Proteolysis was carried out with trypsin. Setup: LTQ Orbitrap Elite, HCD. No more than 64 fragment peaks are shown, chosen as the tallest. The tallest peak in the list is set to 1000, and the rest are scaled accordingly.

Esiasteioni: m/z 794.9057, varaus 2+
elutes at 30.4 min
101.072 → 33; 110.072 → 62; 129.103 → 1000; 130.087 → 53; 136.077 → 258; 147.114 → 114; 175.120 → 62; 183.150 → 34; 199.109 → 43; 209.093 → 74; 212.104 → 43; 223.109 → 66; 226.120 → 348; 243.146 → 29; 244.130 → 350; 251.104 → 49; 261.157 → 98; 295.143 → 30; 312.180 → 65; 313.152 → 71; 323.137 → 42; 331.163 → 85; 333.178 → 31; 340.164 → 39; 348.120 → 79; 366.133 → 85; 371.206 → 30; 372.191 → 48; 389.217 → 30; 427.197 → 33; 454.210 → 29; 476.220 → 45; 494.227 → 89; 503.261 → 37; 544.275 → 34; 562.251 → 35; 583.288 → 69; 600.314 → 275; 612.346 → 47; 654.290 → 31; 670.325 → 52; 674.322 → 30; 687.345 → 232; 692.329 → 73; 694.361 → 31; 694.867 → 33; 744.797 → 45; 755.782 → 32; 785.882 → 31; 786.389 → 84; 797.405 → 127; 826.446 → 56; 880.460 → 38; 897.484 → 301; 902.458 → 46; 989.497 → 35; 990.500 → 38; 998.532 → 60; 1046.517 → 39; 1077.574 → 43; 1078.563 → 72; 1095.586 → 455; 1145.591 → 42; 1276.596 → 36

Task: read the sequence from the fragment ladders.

Given a precursor m/z of 794.9057 and a charge of 2+, the neutral mass equals 1587.797 Da.

y ladder from the C-terminus, baseline water + proton = 19.018:
y1 147.114: +128.096 = K
y2 261.157: +114.043 = N
y3 389.217: +128.060 = Q
y4 503.261: +114.044 = N
y5 600.314: +97.053 = P
y6 687.345: +87.031 = S
y8 897.484: +210.139 = maybe L/I + P; order not shown
y9 998.532: +101.048 = T
y10 1095.586: +97.054 = P
From the final y ion to the whole peptide (MH+): 493.22 = a gap, left open

We read the b series from the N-terminus, starting from a proton (1.007):
b2 251.104: +250.097 = maybe S + Y; order not shown
b3 366.133: +115.029 = D
b4 494.227: +128.094 = K
b6 692.329: +198.102 = maybe P + T; order not shown
b? 989.497: +297.168 = a gap, left open

Reading, N- to C-terminus: <gap 250.097>DKPT<gap 210.139>SPNQNK (unresolved stretches are given as masses).

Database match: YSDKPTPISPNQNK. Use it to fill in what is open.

250.097 Da is YS, whose residues add up to 250.095.
210.139 Da is PI, whose residues add up to 210.137.
Whole peptide: calculated 1587.789 Da, measured 1587.797.

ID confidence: confident, 99%
Marked peaks: imm Q at 101.07, y1-H2O at 129.10, y1-NH3 at 130.09, imm Y at 136.08, y1 at 147.11, int. PT at 199.11, int. PN at 212.10, a2 at 223.11, y2-H2O at 243.15, y2-NH3 at 244.13, b2 at 251.10, y2 at 261.16, int. SDK-H2O at 313.15, int. SDK at 331.16, int. PNQ at 340.16, b3-H2O at 348.12, b3 at 366.13, y3-H2O at 371.21, y3-NH3 at 372.19, y3 at 389.22, int. SPNQ at 427.20, int. PNQN at 454.21, b4-H2O at 476.22, b4 at 494.23, y4 at 503.26, y5-NH3 at 583.29, y5 at 600.31, y11²⁺ at 612.35, y6-NH3 at 670.33, b6-H2O at 674.32, y6 at 687.35, b6 at 692.33, precursor-NH3²⁺ at 786.39, y8-NH3 at 880.46, y8 at 897.48, b9 at 989.50, b9 iso1 at 990.50, y9 at 998.53, y10-H2O at 1077.57, y10-NH3 at 1078.56, y10 at 1095.59